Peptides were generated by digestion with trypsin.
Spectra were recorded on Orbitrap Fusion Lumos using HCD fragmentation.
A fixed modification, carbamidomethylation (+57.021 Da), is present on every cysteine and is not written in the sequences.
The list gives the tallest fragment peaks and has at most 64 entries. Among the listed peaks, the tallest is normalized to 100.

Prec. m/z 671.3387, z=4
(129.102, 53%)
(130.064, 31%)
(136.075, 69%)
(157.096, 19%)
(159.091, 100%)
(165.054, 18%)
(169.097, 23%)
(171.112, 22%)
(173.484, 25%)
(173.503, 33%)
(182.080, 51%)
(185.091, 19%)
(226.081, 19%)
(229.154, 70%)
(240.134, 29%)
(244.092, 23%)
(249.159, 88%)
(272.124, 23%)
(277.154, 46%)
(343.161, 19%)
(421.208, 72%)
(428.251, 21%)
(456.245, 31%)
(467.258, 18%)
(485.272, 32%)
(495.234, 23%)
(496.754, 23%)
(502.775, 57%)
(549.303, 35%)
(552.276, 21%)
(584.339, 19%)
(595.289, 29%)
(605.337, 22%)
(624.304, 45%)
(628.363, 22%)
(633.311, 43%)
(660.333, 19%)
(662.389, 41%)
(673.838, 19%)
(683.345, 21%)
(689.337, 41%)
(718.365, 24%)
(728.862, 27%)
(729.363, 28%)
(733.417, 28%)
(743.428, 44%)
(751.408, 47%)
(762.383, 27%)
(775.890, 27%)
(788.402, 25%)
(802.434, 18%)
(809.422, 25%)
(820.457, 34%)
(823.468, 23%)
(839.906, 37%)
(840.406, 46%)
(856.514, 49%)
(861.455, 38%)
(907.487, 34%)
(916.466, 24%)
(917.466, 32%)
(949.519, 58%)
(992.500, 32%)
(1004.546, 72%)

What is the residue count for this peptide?
Peptide length = 25 residues.

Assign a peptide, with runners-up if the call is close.
DKNHPAVVMWSVANEPSSALKPAAY, 0.99

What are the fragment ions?
| m/z | ion |
|---|---|
| 136.075 | immonium Y |
| 157.096 | internal PS-CO |
| 159.091 | immonium W |
| 169.097 | internal PA |
| 171.112 | internal AV |
| 182.080 | y1 |
| 185.091 | internal PS |
| 226.081 | internal NE-H2O |
| 240.134 | internal PAA |
| 244.092 | internal NE |
| 272.124 | internal PSS |
| 343.161 | internal PSSA |
| 421.208 | y4 |
| 456.245 | internal PSSAL |
| 495.234 | b4 |
| 496.754 | b9^2 |
| 502.775 | y10^2 |
| 549.303 | y5 |
| 584.339 | internal PSSALK |
| 624.304 | b11-H2O^2 |
| 633.311 | b11^2 |
| 662.389 | y6 |
| 673.838 | b12-H2O^2 |
| 718.365 | b13^2 |
| 733.417 | y7 |
| 762.383 | b7 |
| 802.434 | y8-H2O |
| 820.457 | y8 |
| 839.906 | b15^2 |
| 840.406 | b15^2 M+1 |
| 861.455 | b8 |
| 907.487 | y9 |
| 992.500 | b9 |
| 1004.546 | y10 |

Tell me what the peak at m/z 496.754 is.
Identity of m/z 496.754: b9^2 - the first 9 residues (DKNHPAVVM), charge 2+.

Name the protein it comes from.
Beta-glucuronidase (Gusb, P12265), residues 433 to 457.